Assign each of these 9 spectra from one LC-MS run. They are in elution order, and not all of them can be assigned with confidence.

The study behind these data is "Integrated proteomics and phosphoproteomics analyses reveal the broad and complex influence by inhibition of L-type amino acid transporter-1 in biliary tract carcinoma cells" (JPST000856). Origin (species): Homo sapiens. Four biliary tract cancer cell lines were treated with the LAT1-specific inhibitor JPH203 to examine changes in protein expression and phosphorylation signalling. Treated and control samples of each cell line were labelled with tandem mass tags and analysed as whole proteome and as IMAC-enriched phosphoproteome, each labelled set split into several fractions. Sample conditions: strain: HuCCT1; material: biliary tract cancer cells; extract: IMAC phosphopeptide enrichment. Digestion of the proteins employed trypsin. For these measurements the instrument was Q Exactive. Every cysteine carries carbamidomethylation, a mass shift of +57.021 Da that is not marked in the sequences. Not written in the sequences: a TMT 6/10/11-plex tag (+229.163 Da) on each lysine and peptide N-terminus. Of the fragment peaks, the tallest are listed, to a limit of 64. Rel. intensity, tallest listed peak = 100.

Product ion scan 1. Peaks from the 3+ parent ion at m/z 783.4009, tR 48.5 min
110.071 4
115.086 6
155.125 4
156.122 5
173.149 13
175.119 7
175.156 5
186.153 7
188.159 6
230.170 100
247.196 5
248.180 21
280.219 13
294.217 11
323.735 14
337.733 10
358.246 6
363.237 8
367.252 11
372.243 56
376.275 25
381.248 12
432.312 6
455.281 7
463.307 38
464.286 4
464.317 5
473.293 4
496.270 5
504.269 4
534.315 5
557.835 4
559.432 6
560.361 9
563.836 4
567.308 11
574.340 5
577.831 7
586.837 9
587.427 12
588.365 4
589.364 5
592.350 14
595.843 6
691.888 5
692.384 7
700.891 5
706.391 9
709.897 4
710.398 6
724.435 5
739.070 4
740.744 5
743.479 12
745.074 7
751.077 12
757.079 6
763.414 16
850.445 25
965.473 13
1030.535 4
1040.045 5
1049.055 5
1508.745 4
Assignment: KSS[Phospho]PSTGSLDSGNESK - likely, 80% or KSSPS[Phospho]TGSLDSGNESK - long shot, 5% or KSSPSTGS[Phospho]LDSGNESK - long shot, 5%
These differ only in where the modification sits.
Protein match: Arf-GAP with coiled-coil, ANK repeat and PH domain-containing protein 2 (ACAP2, Q15057)
Residues: 377-392
Identified fragments (top candidate):
  230.170 cleaved tag
  294.217 b_1++
  337.733 b_2++
  372.243 b_3-H3PO4++
  376.275 y_1
  463.307 y_2
  464.286 b_5-H3PO4++
  504.269 b_5-H2O++
  559.432 a_1
  574.340 y_3-H2O
  586.837 b_8-H3PO4++
  587.427 b_1
  592.350 y_3
  700.891 b_10-H3PO4++
  706.391 y_4
  743.479 b_3-H3PO4
  763.414 y_5
  850.445 y_6
  965.473 y_7

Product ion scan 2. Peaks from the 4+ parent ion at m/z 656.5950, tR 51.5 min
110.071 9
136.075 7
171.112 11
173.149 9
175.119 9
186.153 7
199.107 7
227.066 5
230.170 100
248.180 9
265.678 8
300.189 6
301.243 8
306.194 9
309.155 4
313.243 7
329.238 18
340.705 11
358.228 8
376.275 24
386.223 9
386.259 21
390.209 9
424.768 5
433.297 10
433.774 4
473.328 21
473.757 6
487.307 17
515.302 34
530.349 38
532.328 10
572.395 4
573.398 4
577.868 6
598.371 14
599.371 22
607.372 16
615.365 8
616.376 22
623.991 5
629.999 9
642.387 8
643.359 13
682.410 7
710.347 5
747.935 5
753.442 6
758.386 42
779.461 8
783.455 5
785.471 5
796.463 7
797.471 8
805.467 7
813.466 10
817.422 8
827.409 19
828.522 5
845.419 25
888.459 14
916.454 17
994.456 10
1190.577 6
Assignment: VGEQDSAPTQEKPTS[Phospho]PGK - near certain, 98%
Modifications: phosphorylation on S15
Formula: C101[13C]12H187N25[15N]3O40P
Protein match: Sorbin and SH3 domain-containing protein 1 (SORBS1, Q9BX66)
Residues: 336-353
Identified fragments:
  171.112 internal PT-CO
  199.107 internal PT
  230.170 cleaved tag
  265.678 y_3++
  300.189 y_4-H3PO4++
  301.243 a_1
  329.238 b_1
  376.275 y_1
  386.259 b_2
  433.297 y_2
  487.307 a_3
  515.302 b_3
  530.349 y_3
  577.868 y_7-H3PO4++
  599.371 y_4-H3PO4
  615.365 a_4
  642.387 y_8-H3PO4++
  643.359 b_4
  758.386 b_5
  797.471 y_6-H3PO4
  805.467 y_11-H3PO4++
  813.466 internal PTQEK
  817.422 a_6
  827.409 b_6-H2O
  845.419 b_6
  888.459 a_7
  916.454 b_7

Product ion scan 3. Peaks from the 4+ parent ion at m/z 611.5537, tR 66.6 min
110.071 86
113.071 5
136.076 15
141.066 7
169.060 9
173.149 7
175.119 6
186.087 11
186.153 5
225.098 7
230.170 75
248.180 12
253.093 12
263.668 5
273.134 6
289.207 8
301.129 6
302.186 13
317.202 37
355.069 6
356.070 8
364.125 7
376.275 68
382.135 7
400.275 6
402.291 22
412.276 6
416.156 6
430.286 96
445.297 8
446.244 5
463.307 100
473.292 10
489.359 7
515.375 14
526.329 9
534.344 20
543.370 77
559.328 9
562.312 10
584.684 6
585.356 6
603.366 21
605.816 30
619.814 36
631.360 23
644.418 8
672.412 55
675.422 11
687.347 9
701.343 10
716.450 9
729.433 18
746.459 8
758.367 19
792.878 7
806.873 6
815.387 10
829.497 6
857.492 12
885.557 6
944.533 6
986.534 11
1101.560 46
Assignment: SLLEGQEDHYNNLS[Phospho]ASK - near certain, 99%
Modifications: phosphorylation on S14
Formula: C96[13C]8H166N25[15N]2O38P
Protein match: Keratin, type I cytoskeletal 19 (KRT19, P08727)
Residues: 382-398
Identified fragments:
  110.071 imm. H
  136.076 imm. Y
  186.087 internal GQ
  225.098 internal DH-CO
  230.170 cleaved tag
  253.093 internal DH
  273.134 internal HY-CO
  289.207 a_1
  301.129 internal HY
  302.186 y_4-H3PO4++
  317.202 b_1
  364.125 internal EDH-H2O
  376.275 y_1
  382.135 internal EDH
  402.291 a_2
  412.276 b_2-H2O
  416.156 internal DHY
  430.286 b_2
  445.297 y_2-H2O
  463.307 y_2
  515.375 a_3
  534.344 y_3
  543.370 b_3
  603.366 y_4-H3PO4
  619.814 b_9++
  644.418 a_4
  672.412 b_4
  701.343 y_4
  716.450 y_5-H3PO4
  729.433 b_5
  758.367 b_11++
  806.873 b_12-NH3++
  815.387 b_12++
  829.497 a_6
  857.492 b_6
  944.533 y_7-H3PO4
  986.534 b_7
  1101.560 b_8

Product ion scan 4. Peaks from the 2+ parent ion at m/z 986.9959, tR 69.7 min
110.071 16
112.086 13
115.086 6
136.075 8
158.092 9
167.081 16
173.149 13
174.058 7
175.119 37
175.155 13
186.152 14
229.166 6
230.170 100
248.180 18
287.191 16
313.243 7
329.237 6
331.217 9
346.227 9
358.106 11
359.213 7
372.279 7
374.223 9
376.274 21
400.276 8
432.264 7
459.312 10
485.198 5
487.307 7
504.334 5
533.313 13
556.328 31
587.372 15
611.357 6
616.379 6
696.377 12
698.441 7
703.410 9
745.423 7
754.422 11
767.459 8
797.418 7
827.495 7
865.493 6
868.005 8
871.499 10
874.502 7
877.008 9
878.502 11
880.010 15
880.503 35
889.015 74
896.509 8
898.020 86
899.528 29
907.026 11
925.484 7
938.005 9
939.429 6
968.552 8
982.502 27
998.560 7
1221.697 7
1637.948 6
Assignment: GSLS[Phospho]PRS[Phospho]PVSSLQIR - near certain, 98%
Modifications: phosphorylation on S4 and phosphorylation on S7
Formula: C75[13C]4H140N23[15N]O30P2
Protein match: Protein AF-10 (MLLT10, P55197)
Residues: 683-697
Identified fragments:
  112.086 imm. R-NH3
  158.092 y_1-NH3
  175.119 y_1
  230.170 cleaved tag
  287.191 b_1
  346.227 a_2
  374.223 b_2
  459.312 a_3
  487.307 b_3
  556.328 b_4-H3PO4
  611.357 y_11-H3PO4++
  616.379 y_5
  703.410 y_6
  899.528 y_8
  938.005 precursor-H3PO4++
  968.552 y_9-H3PO4
  1221.697 y_11-H3PO4

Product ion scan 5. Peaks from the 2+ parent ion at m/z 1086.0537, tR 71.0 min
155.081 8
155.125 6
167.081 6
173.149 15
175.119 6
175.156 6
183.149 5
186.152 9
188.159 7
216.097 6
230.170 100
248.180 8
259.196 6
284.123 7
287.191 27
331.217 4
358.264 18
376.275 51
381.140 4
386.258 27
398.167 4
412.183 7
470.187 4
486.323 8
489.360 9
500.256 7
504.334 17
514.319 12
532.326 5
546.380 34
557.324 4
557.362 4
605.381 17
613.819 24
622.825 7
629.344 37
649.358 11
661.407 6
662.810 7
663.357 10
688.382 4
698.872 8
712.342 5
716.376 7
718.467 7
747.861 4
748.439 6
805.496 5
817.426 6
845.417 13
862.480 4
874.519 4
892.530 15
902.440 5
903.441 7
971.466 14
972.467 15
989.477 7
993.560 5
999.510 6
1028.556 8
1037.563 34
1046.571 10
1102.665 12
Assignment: GVQDSEGS[Phospho]PISSLTQK - near certain, 99%
Modifications: phosphorylation on S8
Formula: C83[13C]8H154N21[15N]2O35P
Protein match: Beta/gamma crystallin domain-containing protein 2 (CRYBG2, Q8N1P7)
Residues: 681-696
Identified fragments:
  230.170 cleaved tag
  259.196 a_1
  287.191 b_1
  358.264 a_2
  376.275 y_1
  386.258 b_2
  486.323 a_3
  504.334 y_2
  514.319 b_3
  605.381 y_3
  629.344 b_4
  688.382 a_5
  716.376 b_5
  718.467 y_4
  805.496 y_5
  817.426 a_6
  845.417 b_6
  874.519 y_6-H2O
  892.530 y_6
  902.440 b_7
  971.466 b_8-H3PO4
  972.467 b_8-H3PO4 isotope
  1102.665 y_8

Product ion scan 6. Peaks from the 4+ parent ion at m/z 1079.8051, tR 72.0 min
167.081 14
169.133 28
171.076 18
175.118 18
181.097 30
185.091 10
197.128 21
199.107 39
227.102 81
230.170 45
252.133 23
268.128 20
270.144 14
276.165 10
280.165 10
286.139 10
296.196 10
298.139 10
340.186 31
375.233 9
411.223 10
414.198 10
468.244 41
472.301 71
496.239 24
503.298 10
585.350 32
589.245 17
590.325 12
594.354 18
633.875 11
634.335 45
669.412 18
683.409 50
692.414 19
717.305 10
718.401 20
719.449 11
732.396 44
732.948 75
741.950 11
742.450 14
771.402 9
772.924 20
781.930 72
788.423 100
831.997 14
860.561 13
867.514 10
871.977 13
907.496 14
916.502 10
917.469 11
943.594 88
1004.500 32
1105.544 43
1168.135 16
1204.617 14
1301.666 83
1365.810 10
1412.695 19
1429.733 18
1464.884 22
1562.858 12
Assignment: SSVKT[Phospho]PEPVVPTAPELQPSTSTDQPVTSEPTSQVTR - very likely, 90%
Modifications: phosphorylation on T5
Formula: C177[13C]8H306N45[15N]2O68P
Protein match: Mediator of DNA damage checkpoint protein 1 (MDC1, Q14676)
Residues: 1153-1188
Identified fragments:
  167.081 internal PS-H2O
  169.133 internal PV-CO
  175.118 y_1
  181.097 internal PT-H2O
  185.091 internal PS
  197.128 internal PV
  199.107 internal PT
  227.102 internal PE
  230.170 cleaved tag
  252.133 internal PTA-H2O
  268.128 internal PST-H2O
  270.144 internal PTA
  276.165 y_2
  286.139 internal PST
  296.196 internal PVV
  298.139 internal APE
  340.186 internal PEL
  375.233 y_3
  411.223 internal APEL
  414.198 internal QPST
  468.244 internal PELQ
  472.301 b_5-H3PO4++
  496.239 internal PTAPE
  503.298 b_3
  585.350 b_7-H3PO4++
  589.245 internal PSTSTD
  590.325 y_5
  633.875 b_8-H3PO4++
  634.335 b_7++
  683.409 b_9-H3PO4++
  732.396 b_9++
  732.948 b_10-H3PO4++
  771.402 y_7-NH3
  772.924 b_10-H2O++
  781.930 b_10++
  788.423 y_7
  831.997 b_12-H3PO4++
  860.561 b_4
  867.514 b_13-H3PO4++
  871.977 b_12-H2O++
  907.496 b_13-H2O++
  916.502 b_13++
  917.469 y_8
  943.594 b_5-H3PO4
  1004.500 y_9
  1105.544 y_10
  1204.617 y_11
  1301.666 y_12
  1365.810 b_9-H3PO4
  1412.695 y_13-NH3
  1429.733 y_13
  1464.884 b_10-H3PO4
  1562.858 b_10

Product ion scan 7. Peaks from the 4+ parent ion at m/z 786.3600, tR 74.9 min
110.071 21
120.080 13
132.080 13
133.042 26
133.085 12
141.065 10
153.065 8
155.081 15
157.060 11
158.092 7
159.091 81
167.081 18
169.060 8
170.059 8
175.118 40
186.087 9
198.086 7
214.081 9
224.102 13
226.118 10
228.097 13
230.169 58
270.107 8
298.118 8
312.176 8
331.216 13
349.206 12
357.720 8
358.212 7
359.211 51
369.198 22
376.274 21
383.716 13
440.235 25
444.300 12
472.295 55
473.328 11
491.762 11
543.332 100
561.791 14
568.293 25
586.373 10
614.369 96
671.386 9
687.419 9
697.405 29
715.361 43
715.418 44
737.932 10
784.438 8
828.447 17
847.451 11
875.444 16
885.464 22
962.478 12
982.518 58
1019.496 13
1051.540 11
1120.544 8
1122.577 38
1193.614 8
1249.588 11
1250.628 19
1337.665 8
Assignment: EIAATCSGTEWGQSSGAAS[Phospho]PGLFQAGHR - near certain, 99%
Modifications: phosphorylation on S19
Formula: C127[13C]4H202N38[15N]O47PS
Protein match: Protein numb homolog (NUMB, P49757)
Residues: 407-434
Identified fragments:
  110.071 imm. H
  120.080 imm. F
  133.042 imm. C(cam)
  155.081 internal PG
  158.092 y_1-NH3
  159.091 imm. W
  175.118 y_1
  186.087 internal GQ
  230.169 cleaved tag
  312.176 y_2
  331.216 a_1
  359.211 b_1
  369.198 y_3
  440.235 y_4
  444.300 a_2
  472.295 b_2
  491.762 y_9++
  543.332 b_3
  561.791 y_11-H3PO4++
  568.293 y_5
  586.373 a_4
  614.369 b_4
  687.419 a_5
  697.405 b_5-H2O
  715.361 y_6
  715.418 b_5
  828.447 y_7
  847.451 a_6
  875.444 b_6
  885.464 y_8
  962.478 b_7
  982.518 y_9
  1019.496 b_8
  1051.540 y_10-H3PO4
  1120.544 b_9
  1122.577 y_11-H3PO4
  1193.614 y_12-H3PO4
  1249.588 b_10
  1250.628 y_13-H3PO4
  1337.665 y_14-H3PO4

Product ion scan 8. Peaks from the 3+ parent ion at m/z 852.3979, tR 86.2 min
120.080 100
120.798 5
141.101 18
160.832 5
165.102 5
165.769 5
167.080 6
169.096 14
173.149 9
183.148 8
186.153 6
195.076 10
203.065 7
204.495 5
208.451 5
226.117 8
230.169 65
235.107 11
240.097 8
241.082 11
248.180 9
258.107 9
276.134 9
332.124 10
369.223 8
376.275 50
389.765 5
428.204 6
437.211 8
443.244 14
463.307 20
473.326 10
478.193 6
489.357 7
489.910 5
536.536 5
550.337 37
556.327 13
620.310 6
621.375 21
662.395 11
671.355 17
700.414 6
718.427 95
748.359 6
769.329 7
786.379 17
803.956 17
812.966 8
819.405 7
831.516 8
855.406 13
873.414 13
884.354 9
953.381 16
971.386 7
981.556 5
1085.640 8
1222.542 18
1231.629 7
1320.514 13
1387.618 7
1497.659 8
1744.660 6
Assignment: SGS[Phospho]LDDSFSDFQELPASSK - likely, 70% or S[Phospho]GSLDDSFSDFQELPASSK - long shot, 20%
These differ only in where the modification sits.
Protein match: Synergin gamma (SYNRG, Q9UMZ2)
Residues: 467-485
Identified fragments (top candidate):
  120.080 imm. F
  141.101 internal PA-CO
  169.096 internal PA
  203.065 internal DS
  230.169 cleaved tag
  235.107 internal SF
  240.097 internal QE-H2O
  258.107 internal QE
  276.134 internal FQ
  376.275 y_1
  443.244 b_3-H3PO4
  463.307 y_2
  478.193 internal SDFQ
  550.337 y_3
  556.327 b_4-H3PO4
  621.375 y_4
  671.355 b_5-H3PO4
  700.414 y_5-H2O
  718.427 y_5
  769.329 b_5
  786.379 b_6-H3PO4
  831.516 y_6
  873.414 b_7-H3PO4
  884.354 b_6
  953.381 b_7-H2O
  971.386 b_7
  1222.542 b_10-H3PO4
  1320.514 b_10
  1497.659 b_12-H3PO4

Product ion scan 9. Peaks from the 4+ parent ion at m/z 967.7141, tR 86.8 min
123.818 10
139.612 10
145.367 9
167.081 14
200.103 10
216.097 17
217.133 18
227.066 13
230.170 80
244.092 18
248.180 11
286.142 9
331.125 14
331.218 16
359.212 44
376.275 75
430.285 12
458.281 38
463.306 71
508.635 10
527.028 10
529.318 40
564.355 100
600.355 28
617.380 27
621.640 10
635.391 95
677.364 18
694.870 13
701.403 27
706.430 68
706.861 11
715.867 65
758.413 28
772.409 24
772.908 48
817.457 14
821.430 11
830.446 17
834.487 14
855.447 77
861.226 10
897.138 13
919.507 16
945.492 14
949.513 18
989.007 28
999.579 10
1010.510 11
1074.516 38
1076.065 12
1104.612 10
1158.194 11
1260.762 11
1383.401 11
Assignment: EVAATEEDVTRLPS[Phospho]PTS[Phospho]PFSSLSQDQAATSK - toss-up, 50% or EVAATEEDVTRLPS[Phospho]PTSPFSSLS[Phospho]QDQAATSK - long shot, 10% or EVAATEEDVTRLPS[Phospho]PTSPFS[Phospho]SLSQDQAATSK - long shot, 10% or EVAATEEDVTRLPS[Phospho]PTSPFSS[Phospho]LSQDQAATSK - long shot, 10%
These differ only in where the modification sits.
Protein match: LIM domain only protein 7 (LMO7, Q8WWI1)
Residues: 975-1005
Identified fragments (top candidate):
  200.103 internal QA
  216.097 internal SQ
  230.170 cleaved tag
  244.092 internal QD
  331.125 internal SQD
  331.218 a_1
  359.212 b_1
  376.275 y_1
  430.285 a_2
  458.281 b_2
  463.306 y_2
  529.318 b_3
  564.355 y_3
  600.355 b_4
  617.380 y_4-H2O
  635.391 y_4
  701.403 b_5
  706.430 y_5
  706.861 b_11-H2O++
  715.867 b_11++
  772.409 b_12++
  817.457 y_6-NH3
  830.446 b_6
  834.487 y_6
  855.447 b_14-H3PO4++
  949.513 y_7
  1074.516 b_8